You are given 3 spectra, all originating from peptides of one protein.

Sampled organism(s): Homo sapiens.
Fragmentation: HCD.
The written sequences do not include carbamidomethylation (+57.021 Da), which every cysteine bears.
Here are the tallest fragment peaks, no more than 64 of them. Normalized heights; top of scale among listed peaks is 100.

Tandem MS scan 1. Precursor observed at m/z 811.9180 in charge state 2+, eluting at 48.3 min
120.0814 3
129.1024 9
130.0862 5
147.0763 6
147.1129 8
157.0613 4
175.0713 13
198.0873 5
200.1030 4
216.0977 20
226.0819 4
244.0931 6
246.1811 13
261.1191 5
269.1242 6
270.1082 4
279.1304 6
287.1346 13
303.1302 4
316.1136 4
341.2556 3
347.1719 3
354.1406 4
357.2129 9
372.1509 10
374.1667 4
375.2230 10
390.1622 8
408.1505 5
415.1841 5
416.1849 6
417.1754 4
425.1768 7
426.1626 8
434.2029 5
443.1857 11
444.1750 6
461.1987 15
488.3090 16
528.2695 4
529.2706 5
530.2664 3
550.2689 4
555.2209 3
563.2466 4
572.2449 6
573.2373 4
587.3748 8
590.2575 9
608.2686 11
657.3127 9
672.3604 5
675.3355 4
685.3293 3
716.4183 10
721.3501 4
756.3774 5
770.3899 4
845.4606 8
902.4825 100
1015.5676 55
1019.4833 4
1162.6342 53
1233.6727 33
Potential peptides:
  SSSQAFIGEEVLEVK, firm
What each peak is:
* 120.0814 = F immonium
* 129.1024 = y1-H2O
* 130.0862 = y1-NH3
* 147.0763 = a2
* 147.1129 = y1
* 157.0613 = b2-H2O
* 175.0713 = b2
* 198.0873 = SQ-H2O internal
* 200.1030 = QA internal
* 216.0977 = SQ internal
* 244.0931 = b3-H2O
* 246.1811 = y2
* 269.1242 = SQA-H2O internal
* 287.1346 = SQA internal
* 303.1302 = SSQ internal
* 316.1136 = GEE internal
* 347.1719 = QAF internal
* 357.2129 = y3-H2O
* 372.1509 = b4-H2O
* 374.1667 = SSQA internal
* 375.2230 = y3
* 390.1622 = b4
* 415.1841 = GEEV internal
* 434.2029 = SQAF internal
* 443.1857 = b5-H2O
* 444.1750 = b5-NH3
* 461.1987 = b5
* 488.3090 = y4
* 587.3748 = y5
* 590.2575 = b6-H2O
* 608.2686 = b6
* 672.3604 = y12-H2O++
* 716.4183 = y6
* 721.3501 = b7
* 845.4606 = y7
* 902.4825 = y8
* 1015.5676 = y9
* 1162.6342 = y10
* 1233.6727 = y11

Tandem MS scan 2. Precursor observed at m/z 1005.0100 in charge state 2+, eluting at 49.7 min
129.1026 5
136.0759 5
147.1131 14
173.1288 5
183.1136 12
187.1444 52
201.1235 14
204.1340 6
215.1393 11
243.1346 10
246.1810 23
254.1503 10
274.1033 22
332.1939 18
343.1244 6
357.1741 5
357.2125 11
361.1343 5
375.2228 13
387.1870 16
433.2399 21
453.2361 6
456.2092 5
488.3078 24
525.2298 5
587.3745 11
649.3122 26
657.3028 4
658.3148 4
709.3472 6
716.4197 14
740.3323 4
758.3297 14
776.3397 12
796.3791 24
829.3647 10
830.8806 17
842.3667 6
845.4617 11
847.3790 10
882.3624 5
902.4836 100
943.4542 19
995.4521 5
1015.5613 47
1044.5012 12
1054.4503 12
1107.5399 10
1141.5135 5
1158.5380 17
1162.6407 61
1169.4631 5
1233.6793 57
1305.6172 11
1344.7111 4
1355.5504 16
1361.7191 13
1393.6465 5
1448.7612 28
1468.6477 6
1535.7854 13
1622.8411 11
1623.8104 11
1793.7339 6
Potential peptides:
  LSADSSSQAFIGEEVLEVK, firm
What each peak is:
* 129.1026 = y1-H2O
* 147.1131 = y1
* 173.1288 = a2
* 183.1136 = b2-H2O
* 201.1235 = b2
* 215.1393 = LE-CO internal
* 243.1346 = LE internal
* 246.1810 = y2
* 254.1503 = b3-H2O
* 274.1033 = SAD internal
* 332.1939 = AFI internal
* 357.2125 = y3-H2O
* 361.1343 = SADS internal
* 375.2228 = y3
* 387.1870 = b4
* 456.2092 = b5-H2O
* 488.3078 = y4
* 587.3745 = y5
* 716.4197 = y6
* 758.3297 = b8-H2O
* 776.3397 = b8
* 829.3647 = b9-H2O
* 845.4617 = y7
* 847.3790 = b9
* 902.4836 = y8
* 1015.5613 = y9
* 1107.5399 = b11
* 1162.6407 = y10
* 1233.6793 = y11
* 1344.7111 = y12-NH3
* 1361.7191 = y12
* 1448.7612 = y13
* 1535.7854 = y14
* 1622.8411 = y15

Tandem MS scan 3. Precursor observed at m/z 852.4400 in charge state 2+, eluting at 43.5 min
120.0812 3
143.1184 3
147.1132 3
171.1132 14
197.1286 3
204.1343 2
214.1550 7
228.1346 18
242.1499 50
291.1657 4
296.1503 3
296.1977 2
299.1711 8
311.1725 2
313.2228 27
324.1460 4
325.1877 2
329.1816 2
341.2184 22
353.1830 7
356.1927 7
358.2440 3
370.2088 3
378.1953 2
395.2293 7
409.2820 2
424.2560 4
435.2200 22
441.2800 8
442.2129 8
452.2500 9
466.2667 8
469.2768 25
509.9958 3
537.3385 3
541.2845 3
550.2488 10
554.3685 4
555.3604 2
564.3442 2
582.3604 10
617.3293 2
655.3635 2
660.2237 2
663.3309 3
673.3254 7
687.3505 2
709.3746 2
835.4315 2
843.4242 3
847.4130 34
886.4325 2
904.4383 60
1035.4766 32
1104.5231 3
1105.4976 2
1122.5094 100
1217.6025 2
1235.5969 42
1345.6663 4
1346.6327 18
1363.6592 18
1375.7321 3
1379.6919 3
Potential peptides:
  LGAVQISMGPSLDGSSGK, good
What each peak is:
* 143.1184 = a2
* 147.1132 = y1
* 171.1132 = b2
* 204.1343 = y2
* 214.1550 = a3
* 228.1346 = VQ internal
* 242.1499 = b3
* 291.1657 = y3
* 299.1711 = AVQ internal
* 311.1725 = QIS-H2O internal
* 313.2228 = a4
* 329.1816 = QIS internal
* 341.2184 = b4
* 356.1927 = GAVQ internal
* 378.1953 = y4
* 435.2200 = y5
* 441.2800 = a5
* 452.2500 = b5-NH3
* 469.2768 = b5
* 550.2488 = y6
* 554.3685 = a6
* 582.3604 = b6
* 663.3309 = y7
* 673.3254 = y14-H2O++
* 843.4242 = parent-H2O++
* 847.4130 = y9
* 886.4325 = y10-H2O
* 904.4383 = y10
* 1035.4766 = y11
* 1122.5094 = y12
* 1235.5969 = y13
* 1346.6327 = y14-NH3
* 1363.6592 = y14

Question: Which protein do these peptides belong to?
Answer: Cyclic AMP-dependent transcription factor ATF-6 beta (ATF6B, Q99941).

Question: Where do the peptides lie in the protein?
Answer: LSADSSSQAFIGEEVLEVK (181-199), SSSQAFIGEEVLEVK (185-199), LGAVQISMGPSLDGSSGK (218-235).

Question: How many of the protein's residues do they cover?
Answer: The protein has 703 residues and they cover 37 of them (5%).